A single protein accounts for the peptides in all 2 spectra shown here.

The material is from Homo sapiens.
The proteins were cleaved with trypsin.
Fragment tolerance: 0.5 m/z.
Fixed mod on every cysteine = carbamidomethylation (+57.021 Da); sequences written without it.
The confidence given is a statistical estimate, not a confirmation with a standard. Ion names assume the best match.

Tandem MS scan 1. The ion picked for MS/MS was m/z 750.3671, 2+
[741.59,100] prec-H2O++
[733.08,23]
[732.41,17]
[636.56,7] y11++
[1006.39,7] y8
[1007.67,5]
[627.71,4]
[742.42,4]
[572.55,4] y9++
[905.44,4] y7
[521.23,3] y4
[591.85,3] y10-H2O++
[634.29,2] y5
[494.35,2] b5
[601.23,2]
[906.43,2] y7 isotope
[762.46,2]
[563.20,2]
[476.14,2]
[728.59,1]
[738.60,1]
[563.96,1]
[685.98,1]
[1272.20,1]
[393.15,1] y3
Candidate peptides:
1) EVAGHTE[Methyl]QLQMSR (strong, 90%)

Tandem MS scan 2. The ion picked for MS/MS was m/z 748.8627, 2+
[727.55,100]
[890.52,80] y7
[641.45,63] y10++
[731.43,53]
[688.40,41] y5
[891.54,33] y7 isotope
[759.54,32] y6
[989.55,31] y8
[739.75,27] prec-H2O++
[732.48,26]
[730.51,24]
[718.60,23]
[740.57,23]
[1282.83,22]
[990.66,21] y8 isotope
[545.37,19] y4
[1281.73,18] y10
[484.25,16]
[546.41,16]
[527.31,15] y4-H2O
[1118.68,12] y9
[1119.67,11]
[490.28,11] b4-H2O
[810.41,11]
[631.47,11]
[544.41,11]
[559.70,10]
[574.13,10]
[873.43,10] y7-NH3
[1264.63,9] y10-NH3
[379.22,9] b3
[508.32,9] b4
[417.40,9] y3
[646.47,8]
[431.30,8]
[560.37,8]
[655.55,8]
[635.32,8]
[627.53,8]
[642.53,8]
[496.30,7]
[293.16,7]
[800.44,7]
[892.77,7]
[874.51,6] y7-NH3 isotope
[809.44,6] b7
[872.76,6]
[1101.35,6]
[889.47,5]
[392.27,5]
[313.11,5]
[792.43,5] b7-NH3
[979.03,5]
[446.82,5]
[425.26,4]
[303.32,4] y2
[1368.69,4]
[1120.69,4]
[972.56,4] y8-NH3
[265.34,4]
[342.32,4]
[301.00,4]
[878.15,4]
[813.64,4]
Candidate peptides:
1) SQYEVMAE[Methyl]QNRK (strong, 90%)

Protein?
Keratin, type I cytoskeletal 19 (KRT19, P08727).

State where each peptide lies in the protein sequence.
SQYEVMAEQNRK (254-265), EVAGHTEQLQMSR (281-293).

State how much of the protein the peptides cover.
The coverage comes to 25 of 400 residues, or 6%.